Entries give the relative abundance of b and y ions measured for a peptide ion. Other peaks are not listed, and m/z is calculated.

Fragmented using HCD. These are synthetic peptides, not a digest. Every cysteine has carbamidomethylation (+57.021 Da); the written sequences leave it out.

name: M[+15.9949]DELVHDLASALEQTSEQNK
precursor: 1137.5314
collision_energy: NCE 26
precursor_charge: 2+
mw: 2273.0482
147.1128 -> 20 "y1"
261.1557 -> 42 "y2"
263.0696 -> 20 "b2"
389.2143 -> 27 "y3"
392.1122 -> 53 "b3"
505.1963 -> 76 "b4"
518.2569 -> 29 "y4"
604.2647 -> 38 "b5"
605.2889 -> 44 "y5"
706.3366 -> 60 "y6"
741.3236 -> 64 "b6"
834.3952 -> 44 "y7"
835.3905 -> 29 "b15++"
835.9026 -> 62 "y15++"
856.3505 -> 49 "b7"
885.4368 -> 16 "y16++"
963.4378 -> 38 "y8"
969.4346 -> 62 "b8"
1006.5002 -> 84 "y18++"
1040.4717 -> 71 "b9"
1076.5219 -> 38 "y9"
1127.5038 -> 22 "b10"
1147.5590 -> 40 "y10"
1234.5909 -> 96 "y11"
1305.6281 -> 53 "y12"
1311.6249 -> 44 "b12"
1418.7122 -> 53 "y13"
1440.6675 -> 22 "b13"
1533.7391 -> 64 "y14"
1670.7980 -> 100 "y15"

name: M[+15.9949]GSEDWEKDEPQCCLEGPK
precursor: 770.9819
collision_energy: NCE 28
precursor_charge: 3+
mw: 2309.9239
147.1128 -> 3 "y1"
205.0641 -> 49 "b2"
244.1656 -> 6 "y2"
292.0962 -> 12 "b3"
301.1870 -> 29 "y3"
421.1388 -> 7 "b4"
430.2296 -> 7 "y4"
432.1911 -> 2 "y7++"
496.2204 -> 2 "y8++"
543.3137 -> 3 "y5"
544.7468 -> 100 "y9++"
547.7084 -> 12 "b9++"
612.2297 -> 16 "b10++"
660.7561 -> 2 "b11++"
703.3444 -> 21 "y6"
724.7853 -> 6 "b12++"
730.8290 -> 23 "y12++"
795.3503 -> 28 "y13++"
851.2876 -> 2 "b7"
863.3750 -> 45 "y7"
888.3900 -> 38 "y14++"
945.9035 -> 33 "y15++"
991.4336 -> 15 "y8"
1010.4247 -> 36 "y16++"
1053.9408 -> 28 "y17++"
1082.4515 -> 25 "y18++"
1088.4863 -> 57 "y9"
1094.4095 -> 5 "b9"
1217.5289 -> 6 "y10"
1223.4521 -> 20 "b10"
1332.5559 -> 7 "y11"

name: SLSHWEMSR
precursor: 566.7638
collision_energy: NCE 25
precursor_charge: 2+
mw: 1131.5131
175.1190 -> 9 "y1"
201.1234 -> 16 "b2"
262.1510 -> 3 "y2"
288.1554 -> 4 "b3"
393.1915 -> 9 "y3"
423.1898 -> 49 "y6++"
425.2143 -> 17 "b4"
466.7058 -> 100 "y7++"
522.2341 -> 18 "y4"
523.2478 -> 10 "y8++"
611.2936 -> 7 "b5"
708.3134 -> 50 "y5"
740.3362 -> 6 "b6"
845.3723 -> 14 "y6"
871.3767 -> 3 "b7"
932.4043 -> 34 "y7"
958.4088 -> 3 "b8"

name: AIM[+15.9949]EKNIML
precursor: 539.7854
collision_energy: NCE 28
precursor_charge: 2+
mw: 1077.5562
132.1019 -> 40 "y1"
185.1284 -> 26 "b2"
263.1424 -> 38 "y2"
332.1638 -> 12 "b3"
408.7178 -> 8 "b7++"
447.7248 -> 4 "y7++"
461.2065 -> 11 "b4"
504.2668 -> 3 "y8++"
589.3014 -> 13 "b5"
618.3643 -> 7 "y5"
703.3444 -> 45 "b6"
747.4069 -> 14 "y6"
816.4284 -> 100 "b7"
894.4423 -> 46 "y7"
947.4689 -> 20 "b8"

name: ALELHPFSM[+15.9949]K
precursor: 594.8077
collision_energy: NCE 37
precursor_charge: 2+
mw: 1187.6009
147.1128 -> 21 "y1"
185.1284 -> 97 "b2"
294.1482 -> 14 "y2"
314.1711 -> 57 "b3"
381.1802 -> 29 "y3"
381.6838 -> 10 "y6++"
427.2551 -> 7 "b4"
438.2258 -> 3 "y7++"
502.7471 -> 3 "y8++"
528.2487 -> 15 "y4"
559.2892 -> 3 "y9++"
564.3140 -> 28 "b5"
625.3014 -> 100 "y5"
661.3668 -> 3 "b6"
762.3604 -> 14 "y6"
808.4352 -> 3 "b7"
875.4444 -> 7 "y7"
895.4672 -> 4 "b8"
1004.4870 -> 8 "y8"

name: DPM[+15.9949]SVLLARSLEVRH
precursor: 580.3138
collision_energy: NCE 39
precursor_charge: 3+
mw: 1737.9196
156.0768 -> 100 "y1"
213.0870 -> 15 "b2"
312.1779 -> 15 "y2"
360.1224 -> 15 "b3"
411.2463 -> 49 "y3"
447.1544 -> 5 "b4"
448.7567 -> 3 "y7++"
484.2752 -> 17 "y8++"
540.2889 -> 7 "y4"
540.8173 -> 34 "y9++"
546.2228 -> 2 "b5"
597.3593 -> 71 "y10++"
646.8935 -> 31 "y11++"
653.3729 -> 5 "y5"
690.4095 -> 78 "y12++"
740.4050 -> 12 "y6"
763.9272 -> 13 "y13++"

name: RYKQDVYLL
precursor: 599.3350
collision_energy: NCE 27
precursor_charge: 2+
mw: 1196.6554
132.1019 -> 7 "y1"
245.1860 -> 52 "y2"
320.1717 -> 8 "b2"
346.1797 -> 10 "b5++"
395.7140 -> 18 "b6++"
408.2493 -> 8 "y3"
448.2667 -> 9 "b3"
477.2456 -> 62 "b7++"
533.7877 -> 100 "b8++"
576.3253 -> 24 "b4"
691.3522 -> 55 "b5"
790.4206 -> 64 "b6"
953.4839 -> 94 "b7"
1066.5680 -> 15 "b8"

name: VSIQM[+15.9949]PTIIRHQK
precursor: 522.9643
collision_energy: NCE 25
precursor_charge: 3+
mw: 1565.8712
187.1077 -> 13 "b2"
428.2504 -> 1 "b4"
496.8036 -> 12 "y8++"
570.3214 -> 26 "y9++"
634.3506 -> 51 "y10++"
681.4155 -> 2 "y5"
690.8926 -> 64 "y11++"
734.4086 -> 100 "y12++"
992.6000 -> 8 "y8"

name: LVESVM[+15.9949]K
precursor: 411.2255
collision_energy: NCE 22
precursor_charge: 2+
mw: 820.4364
147.1128 -> 1 "y1"
213.1598 -> 46 "b2"
294.1482 -> 3 "y2"
342.2024 -> 2 "b3"
354.6835 -> 3 "y6++"
393.2166 -> 2 "y3"
480.2487 -> 12 "y4"
609.2913 -> 100 "y5"
708.3597 -> 16 "y6"

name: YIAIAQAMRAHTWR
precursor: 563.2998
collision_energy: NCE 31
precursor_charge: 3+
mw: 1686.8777
175.1190 -> 2 "y1"
277.1547 -> 9 "b2"
348.1918 -> 4 "b3"
514.7640 -> 1 "y8++"
578.7933 -> 4 "y9++"
614.3118 -> 18 "y10++"
670.8539 -> 15 "y11++"
706.3724 -> 100 "y12++"
762.9144 -> 8 "y13++"

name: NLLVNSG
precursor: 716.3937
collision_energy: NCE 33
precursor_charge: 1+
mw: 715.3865
163.0713 -> 3 "y2"
228.1343 -> 57 "b2"
277.1143 -> 9 "y3"
341.2183 -> 100 "b3"
376.1827 -> 4 "y4"
440.2867 -> 9 "b4"
489.2667 -> 2 "y5"
641.3617 -> 1 "b6"

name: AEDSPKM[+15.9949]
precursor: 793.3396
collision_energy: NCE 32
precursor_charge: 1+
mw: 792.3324
166.0532 -> 3 "y1"
201.0870 -> 10 "b2"
294.1482 -> 18 "y2"
316.1139 -> 8 "b3"
391.2010 -> 100 "y3"
403.1460 -> 18 "b4"
478.2330 -> 21 "y4"
500.1987 -> 9 "b5"
593.2599 -> 14 "y5"
628.2937 -> 9 "b6"

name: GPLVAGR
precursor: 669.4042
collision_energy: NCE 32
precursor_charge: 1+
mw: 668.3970
155.0815 -> 37 "b2"
175.1190 -> 98 "y1"
232.1404 -> 19 "y2"
268.1656 -> 100 "b3"
303.1775 -> 23 "y3"
367.2340 -> 52 "b4"
438.2711 -> 29 "b5"
495.2926 -> 11 "b6"

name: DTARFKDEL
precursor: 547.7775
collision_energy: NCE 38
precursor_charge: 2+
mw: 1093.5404
132.1019 -> 48 "y1"
217.0819 -> 100 "b2"
261.1445 -> 4 "y2"
288.1190 -> 2 "b3"
360.1954 -> 35 "b6++"
376.1714 -> 1 "y3"
417.7089 -> 77 "b7++"
439.7402 -> 5 "y7++"
444.2201 -> 64 "b4"
482.2302 -> 47 "b8++"
490.2640 -> 20 "y8++"
504.2664 -> 7 "y4"
591.2885 -> 30 "b5"
651.3348 -> 6 "y5"
719.3835 -> 90 "b6"
807.4359 -> 10 "y6"
834.4105 -> 75 "b7"
878.4730 -> 28 "y7"
963.4531 -> 16 "b8"
979.5208 -> 2 "y8"